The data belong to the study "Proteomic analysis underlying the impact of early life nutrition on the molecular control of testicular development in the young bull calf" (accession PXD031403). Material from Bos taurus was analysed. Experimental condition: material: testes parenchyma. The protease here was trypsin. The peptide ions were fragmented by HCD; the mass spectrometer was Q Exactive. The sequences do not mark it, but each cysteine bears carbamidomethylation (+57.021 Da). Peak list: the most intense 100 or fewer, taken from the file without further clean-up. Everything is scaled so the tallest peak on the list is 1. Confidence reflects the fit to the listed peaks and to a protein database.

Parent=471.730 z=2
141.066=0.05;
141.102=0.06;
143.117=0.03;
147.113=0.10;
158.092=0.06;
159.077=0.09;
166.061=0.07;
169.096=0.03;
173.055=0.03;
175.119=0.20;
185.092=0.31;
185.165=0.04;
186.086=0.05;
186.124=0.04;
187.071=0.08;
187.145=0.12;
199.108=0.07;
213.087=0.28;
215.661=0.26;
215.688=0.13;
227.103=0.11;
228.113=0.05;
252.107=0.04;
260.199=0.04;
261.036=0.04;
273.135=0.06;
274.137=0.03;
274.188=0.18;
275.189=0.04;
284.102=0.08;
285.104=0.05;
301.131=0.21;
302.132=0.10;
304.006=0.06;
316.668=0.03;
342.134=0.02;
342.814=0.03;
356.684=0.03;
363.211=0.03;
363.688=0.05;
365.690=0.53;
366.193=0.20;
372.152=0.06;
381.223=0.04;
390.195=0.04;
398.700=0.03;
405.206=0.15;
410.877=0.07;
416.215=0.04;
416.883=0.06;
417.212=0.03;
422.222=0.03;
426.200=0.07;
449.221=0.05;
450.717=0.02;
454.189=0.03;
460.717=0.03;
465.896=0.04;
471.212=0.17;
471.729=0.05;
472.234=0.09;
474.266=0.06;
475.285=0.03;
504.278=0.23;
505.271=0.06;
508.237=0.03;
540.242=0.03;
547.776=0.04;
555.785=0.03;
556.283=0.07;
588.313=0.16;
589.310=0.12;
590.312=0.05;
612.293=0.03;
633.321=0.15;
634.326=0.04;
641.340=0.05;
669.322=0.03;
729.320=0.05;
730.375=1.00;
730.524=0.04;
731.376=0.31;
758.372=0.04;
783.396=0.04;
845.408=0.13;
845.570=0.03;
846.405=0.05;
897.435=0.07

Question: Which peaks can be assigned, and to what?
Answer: 175.119 is y1 +R; 405.206 is y3 +TE; 504.278 is y4 +V; 633.321 is y5 +E; 730.375 is y6 +P; 365.690 is y6++; 845.408 is y7 +D; 213.087 is b2 +PD; 158.092 is y1-NH3; 356.684 is y6-H2O++; 185.092 is a2; 471.729 is prec++; 199.108 is internal PE-CO; 227.103 is internal PE; 366.193 is y6++ isotope; 634.326 is y5 isotope; 731.376 is y6 isotope; 846.405 is y7 isotope

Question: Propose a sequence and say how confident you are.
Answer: PDPEVTER - 99%

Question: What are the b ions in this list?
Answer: b2.